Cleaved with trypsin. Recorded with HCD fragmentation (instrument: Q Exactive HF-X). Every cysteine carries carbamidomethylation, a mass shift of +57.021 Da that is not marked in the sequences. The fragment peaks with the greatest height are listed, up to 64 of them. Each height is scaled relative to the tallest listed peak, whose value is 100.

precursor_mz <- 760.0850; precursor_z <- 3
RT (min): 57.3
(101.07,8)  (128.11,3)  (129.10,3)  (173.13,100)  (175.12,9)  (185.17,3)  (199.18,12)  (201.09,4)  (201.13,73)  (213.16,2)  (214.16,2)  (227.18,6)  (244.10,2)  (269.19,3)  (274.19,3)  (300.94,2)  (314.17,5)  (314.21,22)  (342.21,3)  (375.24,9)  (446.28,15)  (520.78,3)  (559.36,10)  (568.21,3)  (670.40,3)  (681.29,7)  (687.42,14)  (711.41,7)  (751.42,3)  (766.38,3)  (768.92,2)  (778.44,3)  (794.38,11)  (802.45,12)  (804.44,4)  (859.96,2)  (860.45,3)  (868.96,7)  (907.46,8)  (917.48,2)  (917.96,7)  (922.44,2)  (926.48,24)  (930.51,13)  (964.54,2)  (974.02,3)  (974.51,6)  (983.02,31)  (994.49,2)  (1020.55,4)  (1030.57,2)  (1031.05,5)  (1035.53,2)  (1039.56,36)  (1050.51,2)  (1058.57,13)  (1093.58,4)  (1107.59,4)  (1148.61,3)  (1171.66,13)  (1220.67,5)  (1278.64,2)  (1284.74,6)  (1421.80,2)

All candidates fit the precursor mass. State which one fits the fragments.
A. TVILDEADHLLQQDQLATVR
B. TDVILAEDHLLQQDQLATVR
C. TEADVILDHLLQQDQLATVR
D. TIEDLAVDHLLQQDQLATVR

Candidate A. Matching b and y ions: 24 for A, 18 for B, 17 for C and 17 for D.

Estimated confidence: 0.99
Peak identities: {"imm Q": 101.07, "a2": 173.13, "y1": 175.12, "internal VI-28": 185.17, "internal IL-28": 199.18, "internal EA": 201.09, "b2": 201.13, "internal VI": 213.16, "internal IL": 227.18, "internal QD": 244.10, "y2": 274.19, "b3": 314.21, "internal ILD": 342.21, "y3": 375.24, "y4": 446.28, "y9-18(2+)": 520.78, "y5": 559.36, "y6-17": 670.40, "y6": 687.42, "y12(2+)": 711.41, "y13(2+)": 768.92, "y7": 802.45, "y14(2+)": 804.44, "y15-18(2+)": 859.96, "y15-17(2+)": 860.45, "y15(2+)": 868.96, "y16-18(2+)": 917.48, "y16-17(2+)": 917.96, "y16(2+)": 926.48, "y8": 930.51, "y17-18(2+)": 974.02, "y17-17(2+)": 974.51, "y17(2+)": 983.02, "b9": 994.49, "y18-18(2+)": 1030.57, "y18-17(2+)": 1031.05, "y18(2+)": 1039.56, "y9": 1058.57, "b10": 1107.59, "y10": 1171.66, "b11": 1220.67, "y11": 1284.74, "y12": 1421.80}